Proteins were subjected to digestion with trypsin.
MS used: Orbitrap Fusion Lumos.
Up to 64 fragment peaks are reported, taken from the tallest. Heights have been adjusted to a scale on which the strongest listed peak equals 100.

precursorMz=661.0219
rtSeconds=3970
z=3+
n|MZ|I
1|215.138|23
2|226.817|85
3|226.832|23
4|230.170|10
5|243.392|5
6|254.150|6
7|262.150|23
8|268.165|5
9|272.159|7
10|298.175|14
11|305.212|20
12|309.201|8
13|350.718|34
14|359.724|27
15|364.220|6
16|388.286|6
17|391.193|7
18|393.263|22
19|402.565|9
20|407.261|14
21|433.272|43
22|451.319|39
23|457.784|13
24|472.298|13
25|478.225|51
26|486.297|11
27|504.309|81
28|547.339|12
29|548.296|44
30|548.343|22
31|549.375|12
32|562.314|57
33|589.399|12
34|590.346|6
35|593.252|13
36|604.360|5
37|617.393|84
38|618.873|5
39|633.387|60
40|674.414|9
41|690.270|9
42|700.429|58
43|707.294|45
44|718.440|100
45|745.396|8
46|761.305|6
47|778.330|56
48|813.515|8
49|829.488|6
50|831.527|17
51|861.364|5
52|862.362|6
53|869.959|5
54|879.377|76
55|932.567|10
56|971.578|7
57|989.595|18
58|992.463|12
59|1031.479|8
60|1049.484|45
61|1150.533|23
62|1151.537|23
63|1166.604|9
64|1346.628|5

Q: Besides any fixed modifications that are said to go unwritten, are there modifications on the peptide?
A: Yes (a TMTpro tag on the N-terminus).

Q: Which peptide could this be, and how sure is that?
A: (tmtpro)-QALTLTGLTANDSESR
Confidence: high

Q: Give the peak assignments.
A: 718.440 b4, 617.393 b3, 504.309 b2, 879.377 y8, 700.429 b4-H2O, 778.330 y7, 478.225 y4, 1049.484 y10, 707.294 y6, 433.272 b1, 1151.537 y11 M+1, 1150.533 y11, 262.150 y2, 215.138 int. LT, 305.212 tag ion, 989.595 b7, 831.527 b5, 593.252 y5, 992.463 y9, 589.399 a3, 486.297 b2-H2O, 932.567 b6, 690.270 y6-NH3, 813.515 b5-H2O, 1031.479 y10-H2O, 971.578 b7-H2O, 391.193 y3, 272.159 int. LTG, 254.150 int. LTG-H2O, 761.305 y7-NH3, 861.364 y8-H2O

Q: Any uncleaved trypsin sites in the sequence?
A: None.

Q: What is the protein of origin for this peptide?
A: Hypothetical transmembrane ptotein yneE (yneE, Q6MLK6), residues 105 to 120.

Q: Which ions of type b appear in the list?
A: b1, b2, b3, b4, b5, b6 and b7.

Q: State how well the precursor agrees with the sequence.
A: The error is -0.5 ppm relative to the theoretical m/z of 661.0222.